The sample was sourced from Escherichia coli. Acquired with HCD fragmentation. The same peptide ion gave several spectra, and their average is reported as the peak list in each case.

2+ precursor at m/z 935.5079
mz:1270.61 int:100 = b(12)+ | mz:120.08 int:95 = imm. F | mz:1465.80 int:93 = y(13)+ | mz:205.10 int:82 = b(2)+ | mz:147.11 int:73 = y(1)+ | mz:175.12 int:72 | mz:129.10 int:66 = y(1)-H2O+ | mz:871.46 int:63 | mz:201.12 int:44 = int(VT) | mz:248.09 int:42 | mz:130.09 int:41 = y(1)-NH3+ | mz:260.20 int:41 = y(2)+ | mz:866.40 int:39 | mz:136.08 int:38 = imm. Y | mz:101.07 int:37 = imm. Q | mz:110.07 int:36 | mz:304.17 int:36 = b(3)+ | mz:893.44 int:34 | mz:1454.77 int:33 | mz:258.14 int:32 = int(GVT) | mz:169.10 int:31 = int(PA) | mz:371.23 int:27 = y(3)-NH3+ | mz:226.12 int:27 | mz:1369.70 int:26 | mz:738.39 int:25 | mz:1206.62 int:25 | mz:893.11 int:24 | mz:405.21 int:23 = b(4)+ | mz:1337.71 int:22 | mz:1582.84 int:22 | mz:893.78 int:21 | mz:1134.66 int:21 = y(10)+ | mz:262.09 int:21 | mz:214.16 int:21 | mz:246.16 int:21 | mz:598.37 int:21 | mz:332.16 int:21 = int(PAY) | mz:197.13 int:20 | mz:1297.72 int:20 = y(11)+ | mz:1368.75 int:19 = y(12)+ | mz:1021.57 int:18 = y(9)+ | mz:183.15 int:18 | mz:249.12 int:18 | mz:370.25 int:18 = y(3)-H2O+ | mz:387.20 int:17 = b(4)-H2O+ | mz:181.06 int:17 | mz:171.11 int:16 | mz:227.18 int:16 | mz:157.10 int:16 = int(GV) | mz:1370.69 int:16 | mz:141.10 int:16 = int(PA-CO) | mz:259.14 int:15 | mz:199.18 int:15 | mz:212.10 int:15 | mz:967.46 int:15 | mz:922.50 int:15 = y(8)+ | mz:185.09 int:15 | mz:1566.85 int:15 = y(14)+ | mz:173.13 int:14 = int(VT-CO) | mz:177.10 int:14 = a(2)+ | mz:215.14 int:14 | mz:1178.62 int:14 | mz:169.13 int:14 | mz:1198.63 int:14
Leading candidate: FGVTPAYLVNADVIQIK plus a sodium ion in place of a proton (+21.982 Da), site not determined
Match probability: 0.99
Source protein: Glutamate synthase [NADPH] large chain (gltB, P09831)
Position in protein: 915-931